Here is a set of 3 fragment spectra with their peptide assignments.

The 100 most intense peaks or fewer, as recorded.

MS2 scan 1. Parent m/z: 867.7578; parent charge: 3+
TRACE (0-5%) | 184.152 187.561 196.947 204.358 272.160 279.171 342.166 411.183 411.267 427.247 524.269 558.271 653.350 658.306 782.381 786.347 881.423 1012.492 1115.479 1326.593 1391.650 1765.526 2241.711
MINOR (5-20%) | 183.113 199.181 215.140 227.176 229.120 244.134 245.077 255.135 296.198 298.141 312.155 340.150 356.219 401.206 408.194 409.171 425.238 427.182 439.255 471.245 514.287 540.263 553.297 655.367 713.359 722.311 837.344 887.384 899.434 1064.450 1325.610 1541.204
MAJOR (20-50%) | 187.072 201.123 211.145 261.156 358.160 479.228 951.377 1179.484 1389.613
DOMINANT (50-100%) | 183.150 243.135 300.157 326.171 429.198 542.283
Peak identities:
| m/z | ion |
|---|---|
| 429.198 | b4 |
| 326.171 | int. PID |
| 183.150 | int. LP-CO |
| 300.157 | b3 |
| 542.283 | b5 |
| 243.135 | int. LE |
| 951.377 | y8 |
| 1389.613 | y12 |
| 201.123 | int. IS |
| 187.072 | b2 |
| 211.145 | int. LP |
| 358.160 | int. IED |
| 261.156 | y2 |
| 1179.484 | y10 |
| 479.228 | y4 |
| 899.434 | b8 |
| 356.219 | int. LEI |
| 722.311 | y6 |
| 471.245 | int. IIED |
| 655.367 | b6 |
| 215.140 | int. LE-CO |
| 183.113 | int. IS-H2O |
| 514.287 | a5 |
| 408.194 | y3 |
| 245.077 | int. ED |
| 439.255 | int. LPID |
| 401.206 | a4 |
| 837.344 | y7 |
| 553.297 | int. PIDIN |
| 340.150 | int. IED-H2O |
| 199.181 | int. II-CO |
| 1064.450 | y9 |
| 229.120 | int. DI |
| 887.384 | y8-CH4SO |
| 227.176 | int. II |
| 881.423 | b8-H2O |
| 411.183 | b4-H2O |
| 184.152 | int. LP-CO M+1 |
| 524.269 | b5-H2O |
| 272.160 | a3 |
Shortlist:
* DALEIIEDISLPIDINDDQAM[+15.9949]NK	high
Precursor mass error: -0.4 ppm; Share of listed intensity explained: 82%; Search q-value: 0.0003; Taxon: Sordaria macrospora

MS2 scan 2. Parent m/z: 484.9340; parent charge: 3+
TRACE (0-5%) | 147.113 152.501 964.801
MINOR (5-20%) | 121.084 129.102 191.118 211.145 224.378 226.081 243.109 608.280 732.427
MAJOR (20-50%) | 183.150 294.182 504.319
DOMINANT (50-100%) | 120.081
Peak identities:
| m/z | ion |
|---|---|
| 120.081 | imm. F |
| 504.319 | y4 |
| 294.182 | y2 |
| 183.150 | int. PI-CO |
| 243.109 | int. NQ |
| 211.145 | int. PI |
| 191.118 | a2 |
| 129.102 | y1-H2O |
| 121.084 | imm. F M+1 |
| 608.280 | b5 |
| 732.427 | y6 |
| 147.113 | y1 |
Shortlist:
* AFNQFILDPIFK	fairly high
Precursor mass error: -0.8 ppm; Share of listed intensity explained: 92%; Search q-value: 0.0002; Taxon: Sordaria macrospora

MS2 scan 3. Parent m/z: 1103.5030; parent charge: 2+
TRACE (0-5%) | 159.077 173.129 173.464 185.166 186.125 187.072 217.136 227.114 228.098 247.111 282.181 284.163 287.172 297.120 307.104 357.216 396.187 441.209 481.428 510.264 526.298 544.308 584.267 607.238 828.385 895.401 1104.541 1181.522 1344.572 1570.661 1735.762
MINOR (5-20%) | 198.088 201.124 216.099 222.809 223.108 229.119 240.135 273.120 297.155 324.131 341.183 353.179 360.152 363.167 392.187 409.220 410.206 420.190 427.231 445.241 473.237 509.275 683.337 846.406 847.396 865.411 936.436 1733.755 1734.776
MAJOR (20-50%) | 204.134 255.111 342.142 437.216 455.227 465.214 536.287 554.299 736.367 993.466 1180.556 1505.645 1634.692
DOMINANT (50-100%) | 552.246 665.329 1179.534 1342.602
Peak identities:
| m/z | ion |
|---|---|
| 552.246 | y5 |
| 1342.602 | y13 |
| 1179.534 | y12 |
| 665.329 | y6 |
| 993.466 | y10 |
| 736.367 | y7 |
| 342.142 | b5-H2O |
| 455.227 | b6-H2O |
| 1634.692 | y15 |
| 465.214 | y4 |
| 1505.645 | y14 |
| 204.134 | y2 |
| 554.299 | b7-H2O |
| 255.111 | b4-H2O |
| 683.337 | b8-H2O |
| 445.241 | a6 |
| 865.411 | y8 |
| 1733.755 | y16 |
| 198.088 | b3-H2O |
| 936.436 | y9 |
| 473.237 | b6 |
| 847.396 | y8-H2O |
| 201.124 | int. SI |
| 360.152 | b5 |
| 229.119 | int. VE |
| 273.120 | b4 |
| 846.406 | b9-H2O |
| 216.099 | b3 |
| 173.129 | int. SI-CO |
| 287.172 | y3-H2O |
| 186.125 | y2-H2O |
| 159.077 | int. GT |
| 357.216 | int. GSIV |
| 187.072 | int. GE |
Shortlist:
* GGTGSIVEYYGEGAEALSC[+57.0215]TGK	high
Precursor mass error: +0.8 ppm; Share of listed intensity explained: 68%; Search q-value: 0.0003; Taxon: Sordaria macrospora

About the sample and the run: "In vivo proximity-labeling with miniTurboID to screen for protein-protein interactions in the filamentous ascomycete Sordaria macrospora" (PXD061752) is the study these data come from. The sample derives from Sordaria macrospora. Proximity labeling (BioID) with a smaller miniTurboID biotin ligase was tested in the filamentous fungus Sordaria macrospora, using the STRIPAK interactor SCI1 as bait. Strains expressing SCI1-TurboID, SCI1-miniTurboID (complementing a sci1 deletion) or free TurboID (control) were grown in three biological replicates, and biotinylated proteins were enriched and identified by label-free LC-MS. Mycelium grown 3 days in BMM, biotin pulse; lysis, Strep-Tactin affinity capture of biotinylated proteins, SDS-PAGE, in-gel trypsin digestion, C18 StageTips; nanoLC C18 on Q Exactive HF, data-dependent top10 HCD; MaxQuant LFQ. Digestion enzyme: trypsin. Instrument for these spectra: Q Exactive HF. Fragments with a clear isotope pattern were recalculated as singly charged ions.